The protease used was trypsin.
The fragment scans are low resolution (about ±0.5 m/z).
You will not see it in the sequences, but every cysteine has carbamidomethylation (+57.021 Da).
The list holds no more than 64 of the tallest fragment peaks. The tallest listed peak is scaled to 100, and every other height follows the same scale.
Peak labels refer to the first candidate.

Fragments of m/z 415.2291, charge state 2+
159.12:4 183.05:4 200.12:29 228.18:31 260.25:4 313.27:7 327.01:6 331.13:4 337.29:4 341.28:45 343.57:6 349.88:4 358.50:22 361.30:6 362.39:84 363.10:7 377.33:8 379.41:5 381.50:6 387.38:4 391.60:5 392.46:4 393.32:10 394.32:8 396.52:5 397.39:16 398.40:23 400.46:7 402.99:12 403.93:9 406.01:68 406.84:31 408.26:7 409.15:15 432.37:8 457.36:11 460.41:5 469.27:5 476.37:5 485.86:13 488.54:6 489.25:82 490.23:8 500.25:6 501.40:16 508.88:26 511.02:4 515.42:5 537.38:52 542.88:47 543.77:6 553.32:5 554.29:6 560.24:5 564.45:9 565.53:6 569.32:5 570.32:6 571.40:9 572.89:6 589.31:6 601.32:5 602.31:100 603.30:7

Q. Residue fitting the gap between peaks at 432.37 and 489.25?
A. Spacing 56.88 -> glycine (G), residue mass 57.02.

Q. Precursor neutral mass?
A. It comes to 828.444 Da, via (m/z − 1.00728) × 2.

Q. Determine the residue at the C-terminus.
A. R (arginine).

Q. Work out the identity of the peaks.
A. 361.30 y3; 432.37 y4; 489.25 y5; 602.31 y6; 358.50 y7(2+); 228.18 b2; 341.28 b3; 398.40 b4; 469.27 b5; 200.12 a2; 313.27 a3; 406.01 precursor-18(2+); 490.23 y5+i; 603.30 y6+i

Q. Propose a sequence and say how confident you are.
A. NLLGAEGR (0.95)

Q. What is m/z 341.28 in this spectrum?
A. The peak at m/z 341.28 belongs to b3, i.e. the first 3 residues (NLL), charge 1+.